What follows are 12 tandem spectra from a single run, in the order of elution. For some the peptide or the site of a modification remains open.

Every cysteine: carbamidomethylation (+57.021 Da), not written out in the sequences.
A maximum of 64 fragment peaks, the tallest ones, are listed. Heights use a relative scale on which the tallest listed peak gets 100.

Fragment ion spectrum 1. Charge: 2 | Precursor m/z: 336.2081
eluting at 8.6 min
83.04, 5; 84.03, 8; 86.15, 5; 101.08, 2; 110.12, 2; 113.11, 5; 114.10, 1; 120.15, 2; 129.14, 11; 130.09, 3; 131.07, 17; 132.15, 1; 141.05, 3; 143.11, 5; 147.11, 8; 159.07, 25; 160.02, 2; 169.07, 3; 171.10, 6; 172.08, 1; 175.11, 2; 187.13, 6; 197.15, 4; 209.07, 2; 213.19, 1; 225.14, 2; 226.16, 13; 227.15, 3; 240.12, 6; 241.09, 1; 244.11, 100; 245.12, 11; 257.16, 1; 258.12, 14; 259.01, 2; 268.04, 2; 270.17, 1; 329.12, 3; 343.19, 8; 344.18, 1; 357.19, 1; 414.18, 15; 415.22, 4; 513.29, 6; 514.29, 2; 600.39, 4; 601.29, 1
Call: ASVAVPK
Assignment confidence: confident, 99%
Other contenders: -
Theoretical neutral mass: 670.4014 Da
Bonds covered: 6 of 6
Protein: Isoform 12 of Titin (TTN, Q8WZ42-12)
Fragment annotation:
129.14 → y1-H2O
131.07 → a2
141.05 → b2-H2O
147.11 → y1
159.07 → b2
226.16 → y2-H2O
240.12 → b3-H2O
244.11 → y2
258.12 → b3
329.12 → b4
343.19 → y3
414.18 → y4
415.22 → y4 iso1
513.29 → y5
514.29 → y5 iso1
600.39 → y6
601.29 → y6 iso1

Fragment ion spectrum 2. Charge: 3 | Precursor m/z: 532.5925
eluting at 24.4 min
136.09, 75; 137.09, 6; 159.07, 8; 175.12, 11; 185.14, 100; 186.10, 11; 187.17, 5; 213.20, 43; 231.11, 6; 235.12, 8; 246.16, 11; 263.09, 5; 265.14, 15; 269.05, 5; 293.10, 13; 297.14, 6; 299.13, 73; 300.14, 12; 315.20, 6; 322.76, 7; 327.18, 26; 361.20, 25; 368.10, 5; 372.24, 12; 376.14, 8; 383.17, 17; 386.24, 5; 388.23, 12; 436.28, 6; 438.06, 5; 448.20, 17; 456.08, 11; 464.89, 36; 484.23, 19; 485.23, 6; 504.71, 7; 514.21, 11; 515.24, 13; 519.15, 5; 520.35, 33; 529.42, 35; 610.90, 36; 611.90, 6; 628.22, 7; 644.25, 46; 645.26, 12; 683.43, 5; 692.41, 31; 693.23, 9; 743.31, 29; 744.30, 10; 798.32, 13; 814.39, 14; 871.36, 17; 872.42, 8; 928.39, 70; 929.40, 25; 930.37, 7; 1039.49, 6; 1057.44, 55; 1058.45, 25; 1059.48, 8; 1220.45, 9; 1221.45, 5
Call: LVYYEGGAVCTHAR
Assignment confidence: confident, 99%
Other contenders: -
Theoretical neutral mass: 1594.7562 Da
Bonds covered: 12 of 13
Protein: Ryanodine receptor 1 (RYR1, P21817)
Position in protein: 243-256
Fragment annotation:
136.09 → immonium Y
175.12 → y1
185.14 → a2
213.20 → b2
246.16 → y2
322.76 → y5++
372.24 → y6++
376.14 → b3
383.17 → y3
436.28 → y8++
464.89 → y9++
484.23 → y4
485.23 → y4 iso1
520.35 → y10-H2O++
529.42 → y10++
610.90 → y11++
644.25 → y5
645.26 → y5 iso1
683.43 → y12-H2O++
692.41 → y12++
743.31 → y6
744.30 → y6 iso1
814.39 → y7
871.36 → y8
872.42 → y8 iso1
928.39 → y9
929.40 → y9 iso1
1039.49 → y10-H2O
1057.44 → y10
1058.45 → y10 iso1
1220.45 → y11
1221.45 → y11 iso1

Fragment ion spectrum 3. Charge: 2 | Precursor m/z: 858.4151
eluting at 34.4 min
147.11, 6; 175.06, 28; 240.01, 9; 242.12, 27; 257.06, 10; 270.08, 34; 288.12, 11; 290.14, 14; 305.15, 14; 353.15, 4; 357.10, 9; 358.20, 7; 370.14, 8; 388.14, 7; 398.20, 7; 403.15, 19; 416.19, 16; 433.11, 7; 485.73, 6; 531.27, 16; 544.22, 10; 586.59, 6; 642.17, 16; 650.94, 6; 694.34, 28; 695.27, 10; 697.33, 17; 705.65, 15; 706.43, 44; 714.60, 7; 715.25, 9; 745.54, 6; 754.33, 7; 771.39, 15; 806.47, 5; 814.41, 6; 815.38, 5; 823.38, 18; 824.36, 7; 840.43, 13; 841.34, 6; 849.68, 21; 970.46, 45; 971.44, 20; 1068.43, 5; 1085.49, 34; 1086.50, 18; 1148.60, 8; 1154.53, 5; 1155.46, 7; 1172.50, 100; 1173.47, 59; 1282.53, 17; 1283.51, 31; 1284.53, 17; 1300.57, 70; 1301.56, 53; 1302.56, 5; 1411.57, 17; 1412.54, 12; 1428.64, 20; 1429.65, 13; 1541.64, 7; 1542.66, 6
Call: SSLQQSDFEYKLDR
Assignment confidence: confident, 99%
Other contenders: -
Theoretical neutral mass: 1714.8162 Da
Bonds covered: 10 of 13
Protein: Nebulin (NEB, P20929)
Position in protein: 7274-7287
Fragment annotation:
147.11 → a2
175.06 → b2 or y1
270.08 → b3-H2O
288.12 → b3
290.14 → y2
388.14 → a4
398.20 → b4-H2O
403.15 → y3
416.19 → b4
485.73 → y7++
531.27 → y4
544.22 → b5
586.59 → y9++
650.94 → y10++
694.34 → y5
695.27 → y5 iso1
715.25 → y11++
771.39 → y12++ or b13++
823.38 → y6
824.36 → y6 iso1
849.68 → parent-H2O++
970.46 → y7
971.44 → y7 iso1
1068.43 → y8-NH3
1085.49 → y8
1086.50 → y8 iso1
1154.53 → y9-H2O
1155.46 → y9-NH3
1172.50 → y9
1173.47 → y9 iso1
1282.53 → y10-H2O
1283.51 → y10-NH3
1284.53 → y10-NH3 iso1
1300.57 → y10
1301.56 → y10 iso1
1411.57 → y11-NH3
1412.54 → y11-NH3 iso1
1428.64 → y11
1429.65 → y11 iso1

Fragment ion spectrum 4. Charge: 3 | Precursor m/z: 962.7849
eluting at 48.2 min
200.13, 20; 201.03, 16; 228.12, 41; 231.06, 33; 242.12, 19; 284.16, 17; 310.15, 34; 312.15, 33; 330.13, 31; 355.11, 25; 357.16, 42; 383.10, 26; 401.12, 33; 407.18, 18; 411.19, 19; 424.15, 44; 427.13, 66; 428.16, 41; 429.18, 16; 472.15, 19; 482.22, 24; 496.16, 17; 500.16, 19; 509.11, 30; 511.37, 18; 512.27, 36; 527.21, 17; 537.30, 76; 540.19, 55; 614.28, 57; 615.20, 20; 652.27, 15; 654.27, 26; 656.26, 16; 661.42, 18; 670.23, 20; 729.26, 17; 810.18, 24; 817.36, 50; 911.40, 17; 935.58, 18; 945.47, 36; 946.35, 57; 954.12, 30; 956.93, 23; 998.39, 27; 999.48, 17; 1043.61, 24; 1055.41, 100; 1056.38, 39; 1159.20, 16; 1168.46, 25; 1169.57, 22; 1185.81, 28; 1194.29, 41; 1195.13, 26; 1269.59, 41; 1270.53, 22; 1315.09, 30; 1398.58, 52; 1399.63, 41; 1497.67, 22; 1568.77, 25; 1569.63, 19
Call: EEAAVATEAASQNGEDLENLDDPEKLK
Assignment confidence: fairly confident, 90%
Other contenders: -
Theoretical neutral mass: 2885.3414 Da
Bonds covered: 7 of 26
Protein: C->U-editing enzyme APOBEC-2 (APOBEC2, Q9Y235)
Position in protein: 5-31
Fragment annotation:
231.06 → a2
312.15 → b3-H2O
330.13 → b3
383.10 → b4-H2O
401.12 → b4
472.15 → a5 or b10++
482.22 → b5-H2O
500.16 → b5
614.28 → y5
615.20 → y5 iso1
654.27 → b7-H2O
656.26 → b14-H2O++
729.26 → y6
1043.61 → y19++
1185.81 → b23++ or y22-NH3++
1194.29 → y22++
1315.09 → y25++

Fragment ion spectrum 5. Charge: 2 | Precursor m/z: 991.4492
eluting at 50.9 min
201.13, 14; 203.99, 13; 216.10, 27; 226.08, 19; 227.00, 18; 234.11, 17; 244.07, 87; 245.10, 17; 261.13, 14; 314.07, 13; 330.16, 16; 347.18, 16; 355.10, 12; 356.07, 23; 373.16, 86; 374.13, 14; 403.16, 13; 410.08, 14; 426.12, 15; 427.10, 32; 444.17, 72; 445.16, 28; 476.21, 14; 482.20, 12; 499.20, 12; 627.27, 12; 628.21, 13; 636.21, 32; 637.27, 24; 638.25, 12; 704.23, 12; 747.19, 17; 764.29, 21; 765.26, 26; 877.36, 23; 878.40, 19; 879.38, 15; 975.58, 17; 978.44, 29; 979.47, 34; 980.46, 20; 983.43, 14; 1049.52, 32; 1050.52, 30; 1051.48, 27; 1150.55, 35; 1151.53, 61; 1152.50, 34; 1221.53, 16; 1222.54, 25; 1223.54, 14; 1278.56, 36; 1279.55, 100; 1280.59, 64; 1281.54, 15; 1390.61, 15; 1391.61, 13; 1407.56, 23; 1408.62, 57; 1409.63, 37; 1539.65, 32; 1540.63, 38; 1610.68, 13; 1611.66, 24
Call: NEEAMEGATATLQCELSK
Assignment confidence: confident, 99%
Other contenders: -
Theoretical neutral mass: 1980.8769 Da
Bonds covered: 15 of 17
Fragment annotation:
216.10 → a2 or y2-H2O
226.08 → b2-H2O
234.11 → y2
244.07 → b2
330.16 → y3-NH3
347.18 → y3
355.10 → b3-H2O
356.07 → b3-NH3
373.16 → b3
374.13 → b3 iso1
426.12 → b4-H2O
427.10 → b4-NH3
444.17 → b4
445.16 → b4 iso1
476.21 → y4
636.21 → y5
704.23 → b6
764.29 → y6
877.36 → y7
978.44 → y8
1049.52 → y9
1150.55 → y10
1221.53 → y11
1278.56 → y12
1390.61 → y13-NH3
1391.61 → y13-NH3 iso1
1407.56 → y13

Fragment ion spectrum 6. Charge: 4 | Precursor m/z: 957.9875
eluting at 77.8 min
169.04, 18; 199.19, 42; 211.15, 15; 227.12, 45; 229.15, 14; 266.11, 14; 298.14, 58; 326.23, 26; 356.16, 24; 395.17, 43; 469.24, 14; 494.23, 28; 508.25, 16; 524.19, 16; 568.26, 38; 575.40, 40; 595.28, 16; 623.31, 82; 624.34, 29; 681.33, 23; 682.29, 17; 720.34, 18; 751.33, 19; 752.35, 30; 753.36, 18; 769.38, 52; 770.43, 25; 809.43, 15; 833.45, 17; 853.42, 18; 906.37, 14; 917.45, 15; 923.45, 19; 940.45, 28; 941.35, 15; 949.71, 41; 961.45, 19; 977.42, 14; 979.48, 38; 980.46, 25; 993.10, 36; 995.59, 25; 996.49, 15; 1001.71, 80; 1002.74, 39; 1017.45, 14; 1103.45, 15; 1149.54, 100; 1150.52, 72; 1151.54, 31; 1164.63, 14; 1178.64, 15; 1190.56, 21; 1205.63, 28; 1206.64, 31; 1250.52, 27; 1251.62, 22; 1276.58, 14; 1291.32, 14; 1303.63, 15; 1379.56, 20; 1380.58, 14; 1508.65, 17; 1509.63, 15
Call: IIPEKEVSVPIPAEPEVPPAEVEETPEEIIYEEK
Assignment confidence: fairly confident, 90%
Other contenders: -
Theoretical neutral mass: 3827.9496 Da
Bonds covered: 14 of 33
Protein: Isoform 12 of Titin (TTN, Q8WZ42-12)
Position in protein: 13360-13393
Fragment annotation:
199.19 → a2
227.12 → b2
356.16 → b6++
568.26 → y4
575.40 → y9++
681.33 → y5
752.35 → b14++
809.43 → b7
906.37 → y7-NH3
923.45 → y7
995.59 → b9
996.49 → b9 iso1
1001.71 → y17++
1149.54 → y9
1150.52 → y9 iso1
1205.63 → b11
1250.52 → y10
1251.62 → y10 iso1
1303.63 → y23-H2O++
1379.56 → y11
1380.58 → y11 iso1
1508.65 → y12
1509.63 → y12 iso1

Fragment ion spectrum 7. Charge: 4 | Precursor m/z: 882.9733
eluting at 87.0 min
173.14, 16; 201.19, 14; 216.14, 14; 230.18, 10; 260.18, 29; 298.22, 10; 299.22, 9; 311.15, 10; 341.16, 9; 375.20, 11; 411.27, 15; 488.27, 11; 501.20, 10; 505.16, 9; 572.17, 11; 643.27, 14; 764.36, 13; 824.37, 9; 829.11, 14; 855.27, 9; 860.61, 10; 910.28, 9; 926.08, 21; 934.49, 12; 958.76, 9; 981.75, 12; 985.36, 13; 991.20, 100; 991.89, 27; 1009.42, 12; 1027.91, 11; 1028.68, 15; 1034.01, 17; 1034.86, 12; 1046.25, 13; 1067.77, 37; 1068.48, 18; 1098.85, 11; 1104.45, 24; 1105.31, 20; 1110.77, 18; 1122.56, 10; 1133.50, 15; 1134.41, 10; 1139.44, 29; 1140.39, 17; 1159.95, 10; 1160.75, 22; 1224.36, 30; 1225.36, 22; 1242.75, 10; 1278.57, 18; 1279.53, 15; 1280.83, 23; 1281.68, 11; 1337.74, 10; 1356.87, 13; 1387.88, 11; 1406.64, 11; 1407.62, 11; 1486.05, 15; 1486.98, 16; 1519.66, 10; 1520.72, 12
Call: LSQTEPVTLIKDIENQTVLKDNDAVFEIDIK
Assignment confidence: confident, 99%
Other contenders: -
Theoretical neutral mass: 3527.8611 Da
Bonds covered: 21 of 30
Protein: Titin (TTN, Q8WZ42)
Position in protein: 9577-9607
Fragment annotation:
173.14 → a2
201.19 → b2
260.18 → y2
311.15 → b3-H2O
375.20 → y3
488.27 → y4
764.36 → y6
860.61 → y15++
934.49 → y8
958.76 → y25+++
981.75 → y17++
991.20 → y26+++
1034.01 → y27+++
1046.25 → y18++
1067.77 → y28+++
1139.44 → y30+++
1159.95 → y20++
1224.36 → y21++
1278.57 → y11
1279.53 → y11 iso1
1280.83 → y22++
1387.88 → y24++
1406.64 → y12
1407.62 → y12 iso1
1486.05 → y26++
1519.66 → y13
1520.72 → y13 iso1

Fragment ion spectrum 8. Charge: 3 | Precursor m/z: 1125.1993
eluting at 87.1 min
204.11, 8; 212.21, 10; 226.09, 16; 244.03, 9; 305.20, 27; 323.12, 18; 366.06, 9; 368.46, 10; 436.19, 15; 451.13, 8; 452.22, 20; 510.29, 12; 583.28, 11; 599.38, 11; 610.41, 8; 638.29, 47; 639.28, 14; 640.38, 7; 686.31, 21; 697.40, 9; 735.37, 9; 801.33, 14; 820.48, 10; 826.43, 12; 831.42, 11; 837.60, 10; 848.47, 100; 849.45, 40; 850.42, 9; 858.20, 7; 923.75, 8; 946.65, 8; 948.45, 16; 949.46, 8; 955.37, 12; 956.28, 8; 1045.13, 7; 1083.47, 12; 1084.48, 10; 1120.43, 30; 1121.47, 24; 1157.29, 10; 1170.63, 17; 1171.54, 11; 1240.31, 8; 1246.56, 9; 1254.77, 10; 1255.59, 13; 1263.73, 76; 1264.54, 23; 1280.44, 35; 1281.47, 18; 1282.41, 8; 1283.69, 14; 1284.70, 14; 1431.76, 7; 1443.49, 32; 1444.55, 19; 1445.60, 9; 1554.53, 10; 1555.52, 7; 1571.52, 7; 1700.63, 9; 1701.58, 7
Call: KPQNGIPLPPQIFNEEQYCGDFDSFFSAK
Assignment confidence: confident, 99%
Other contenders: -
Theoretical neutral mass: 3372.5761 Da
Bonds covered: 17 of 28
Protein: SH3 domain-binding glutamic acid-rich protein (SH3BGR, P55822)
Position in protein: 121-149
Fragment annotation:
226.09 → b2
305.20 → y3
368.46 → b7++
451.13 → b4-NH3
452.22 → y4
599.38 → y5
638.29 → b6
639.28 → b6 iso1
686.31 → y6
735.37 → b7
801.33 → y7
820.48 → a8
831.42 → b8-NH3
837.60 → b15++
848.47 → b8
849.45 → b8 iso1
948.45 → y8
949.46 → y8 iso1
1120.43 → y10
1121.47 → y10 iso1
1170.63 → b11
1171.54 → b11 iso1
1263.73 → y21++
1280.44 → y11
1281.47 → y11 iso1
1283.69 → b12
1284.70 → b12 iso1
1443.49 → y12
1444.55 → y12 iso1
1554.53 → y13-NH3
1555.52 → y13-NH3 iso1
1571.52 → y13
1700.63 → y14
1701.58 → y14 iso1

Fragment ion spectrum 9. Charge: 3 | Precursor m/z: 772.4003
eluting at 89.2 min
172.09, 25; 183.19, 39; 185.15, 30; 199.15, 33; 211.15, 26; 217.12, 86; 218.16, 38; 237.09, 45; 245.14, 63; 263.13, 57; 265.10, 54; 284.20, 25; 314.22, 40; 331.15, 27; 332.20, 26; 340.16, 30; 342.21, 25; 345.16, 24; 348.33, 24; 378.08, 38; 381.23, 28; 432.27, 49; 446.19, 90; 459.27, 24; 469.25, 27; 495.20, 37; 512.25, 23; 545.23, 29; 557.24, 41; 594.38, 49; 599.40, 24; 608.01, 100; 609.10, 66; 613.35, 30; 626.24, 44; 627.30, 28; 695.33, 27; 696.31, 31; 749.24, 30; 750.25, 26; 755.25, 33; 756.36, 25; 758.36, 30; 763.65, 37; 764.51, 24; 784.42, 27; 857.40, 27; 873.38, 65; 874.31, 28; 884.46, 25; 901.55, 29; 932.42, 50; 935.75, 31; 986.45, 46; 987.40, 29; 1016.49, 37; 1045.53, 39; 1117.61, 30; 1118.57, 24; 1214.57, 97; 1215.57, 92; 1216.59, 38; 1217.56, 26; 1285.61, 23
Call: MLPIGLNMCAPTDQDLITLAK
Assignment confidence: confident, 99%
Other contenders: -
Theoretical neutral mass: 2314.1735 Da
Bonds covered: 12 of 20
Protein: Ryanodine receptor 1 (RYR1, P21817)
Position in protein: 3517-3537
Fragment annotation:
217.12 → a2
218.16 → y2
245.14 → b2
314.22 → a3
331.15 → y3
342.21 → b3
432.27 → y4
512.25 → b5
545.23 → y5
608.01 → y11++
884.46 → y8-NH3
901.55 → y8
1016.49 → y9
1117.61 → y10
1118.57 → y10 iso1
1214.57 → y11
1215.57 → y11 iso1
1285.61 → y12

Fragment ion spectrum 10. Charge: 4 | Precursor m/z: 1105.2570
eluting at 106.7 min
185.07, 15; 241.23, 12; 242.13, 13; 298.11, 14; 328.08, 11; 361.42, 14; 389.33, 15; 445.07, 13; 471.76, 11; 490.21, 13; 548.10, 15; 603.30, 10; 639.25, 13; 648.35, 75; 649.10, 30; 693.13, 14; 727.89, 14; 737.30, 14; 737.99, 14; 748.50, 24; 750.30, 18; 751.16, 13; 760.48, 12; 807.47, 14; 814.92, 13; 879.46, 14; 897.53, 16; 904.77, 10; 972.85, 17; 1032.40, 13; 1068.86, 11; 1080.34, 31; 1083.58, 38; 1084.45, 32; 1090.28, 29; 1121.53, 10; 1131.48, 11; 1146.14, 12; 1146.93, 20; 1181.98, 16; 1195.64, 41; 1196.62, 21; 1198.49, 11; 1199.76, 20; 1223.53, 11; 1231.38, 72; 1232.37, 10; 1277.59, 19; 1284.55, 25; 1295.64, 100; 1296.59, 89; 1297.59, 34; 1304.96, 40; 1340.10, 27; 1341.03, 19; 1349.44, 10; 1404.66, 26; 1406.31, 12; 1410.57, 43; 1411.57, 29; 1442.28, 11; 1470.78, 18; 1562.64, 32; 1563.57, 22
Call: LKPESMYETWEDDMDGIHIVAFAEEADPDGFEFLETLK
Assignment confidence: fairly confident, 90%
Other contenders: -
Theoretical neutral mass: 4416.9970 Da
Bonds covered: 17 of 37
Protein: Calsequestrin-1 (CASQ1, P31415)
Position in protein: 267-304
Fragment annotation:
242.13 → b2
361.42 → y3
490.21 → y4
603.30 → y5
648.35 → y11++
750.30 → y6
879.46 → y7
1083.58 → y9
1084.45 → y9 iso1
1121.53 → y20++
1146.14 → b19++
1195.64 → b20++
1198.49 → y10
1231.38 → b21++
1277.59 → y11-H2O
1295.64 → y11
1296.59 → y11 iso1
1304.96 → b22++
1340.10 → b23++
1404.66 → b24++
1410.57 → y12
1411.57 → y12 iso1
1562.64 → b27++

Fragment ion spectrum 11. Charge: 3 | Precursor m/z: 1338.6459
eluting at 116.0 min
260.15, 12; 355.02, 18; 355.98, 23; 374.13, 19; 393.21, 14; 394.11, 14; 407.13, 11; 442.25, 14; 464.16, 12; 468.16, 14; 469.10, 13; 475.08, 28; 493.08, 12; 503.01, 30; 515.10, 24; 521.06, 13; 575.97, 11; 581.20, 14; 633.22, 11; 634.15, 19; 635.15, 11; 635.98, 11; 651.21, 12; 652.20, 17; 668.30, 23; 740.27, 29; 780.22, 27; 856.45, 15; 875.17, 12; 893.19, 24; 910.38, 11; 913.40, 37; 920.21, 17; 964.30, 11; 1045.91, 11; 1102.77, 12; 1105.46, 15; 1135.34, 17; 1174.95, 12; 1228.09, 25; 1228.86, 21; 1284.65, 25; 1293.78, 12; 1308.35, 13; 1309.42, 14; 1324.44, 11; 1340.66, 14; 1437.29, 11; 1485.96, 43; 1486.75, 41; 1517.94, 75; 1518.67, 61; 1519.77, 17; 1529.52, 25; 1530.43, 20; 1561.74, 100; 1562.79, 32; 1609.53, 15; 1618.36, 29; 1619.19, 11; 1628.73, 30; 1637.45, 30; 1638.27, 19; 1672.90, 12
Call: EEDFMQLSPQELISVISNDSLNVEKEEAVFEAVM(ox)K
Assignment confidence: fairly confident, 90%
Other contenders: -
Theoretical neutral mass: 4012.9173 Da
Bonds covered: 13 of 34
Protein: Kelch-like protein 41 (KLHL41, O60662)
Position in protein: 168-202
Fragment annotation:
355.98 → b3-H2O
374.13 → b3
393.21 → y3
464.16 → y4
521.06 → b4
634.15 → b5-H2O
652.20 → b5
740.27 → y6
780.22 → b6
893.19 → b7
910.38 → y8
1228.09 → y22++
1284.65 → y23++
1340.66 → y24++
1517.94 → y27++
1561.74 → y28++
1628.73 → b29-H2O++
1672.90 → y30-H2O++

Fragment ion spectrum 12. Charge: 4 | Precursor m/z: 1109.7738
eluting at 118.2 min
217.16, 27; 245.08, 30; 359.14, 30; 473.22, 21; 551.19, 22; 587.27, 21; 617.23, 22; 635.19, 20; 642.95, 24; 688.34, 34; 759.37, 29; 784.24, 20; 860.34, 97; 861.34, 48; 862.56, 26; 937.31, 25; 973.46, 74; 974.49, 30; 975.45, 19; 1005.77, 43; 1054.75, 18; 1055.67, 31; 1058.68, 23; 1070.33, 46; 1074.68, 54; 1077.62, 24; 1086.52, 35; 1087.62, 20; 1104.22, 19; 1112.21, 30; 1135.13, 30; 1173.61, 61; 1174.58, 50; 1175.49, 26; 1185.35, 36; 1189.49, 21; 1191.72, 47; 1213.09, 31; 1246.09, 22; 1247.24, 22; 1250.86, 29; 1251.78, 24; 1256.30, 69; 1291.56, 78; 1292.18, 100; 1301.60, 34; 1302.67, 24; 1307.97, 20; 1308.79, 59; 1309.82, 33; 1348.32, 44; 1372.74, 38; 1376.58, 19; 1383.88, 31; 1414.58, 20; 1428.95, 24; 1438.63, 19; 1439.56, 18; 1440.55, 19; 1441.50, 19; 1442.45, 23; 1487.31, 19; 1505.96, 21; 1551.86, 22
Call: AAPFNNWMEGAM(ox)EDLQDMFIVHSIEEIQSLITAHEQFK
Assignment confidence: tentative, 50%
Other contenders: AAPFNNWM(ox)EGAMEDLQDMFIVHSIEEIQSLITAHEQFK (doubtful, 25%); AAPFNNWMEGAMEDLQDM(ox)FIVHSIEEIQSLITAHEQFK (doubtful, 10%)
Same sequence; the site is what is uncertain.
Protein: Alpha-actinin-2 (ACTN2, P35609)
Position in protein: 525-562
Fragment annotation for the first candidate:
473.22 → a5
551.19 → y4
587.27 → a6 or y10++
688.34 → y5
759.37 → y6
784.24 → b7-NH3
860.34 → y7
861.34 → y7 iso1
973.46 → y8
974.49 → y8 iso1
1086.52 → y9
1087.62 → y9 iso1
1173.61 → y10
1174.58 → y10 iso1
1185.35 → y20++
1189.49 → b11
1250.86 → y21++
1301.60 → y11
1302.67 → y11 iso1
1307.97 → y22++
1414.58 → y12
1428.95 → y24++
1438.63 → b25-NH3++ or b25-H2O++

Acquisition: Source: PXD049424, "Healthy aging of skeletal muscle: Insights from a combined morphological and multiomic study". Taxon: Homo sapiens. Sample conditions: material: skeletal muscle biopsy; clinical group: healthy (no neuromuscular disorder); extract: whole tissue protein lysate, tryptic digest. Proteolytic enzyme: trypsin. Which instrument and fragmentation? Orbitrap Fusion Lumos and HCD. MS2 resolution: low (0.5 m/z tolerance).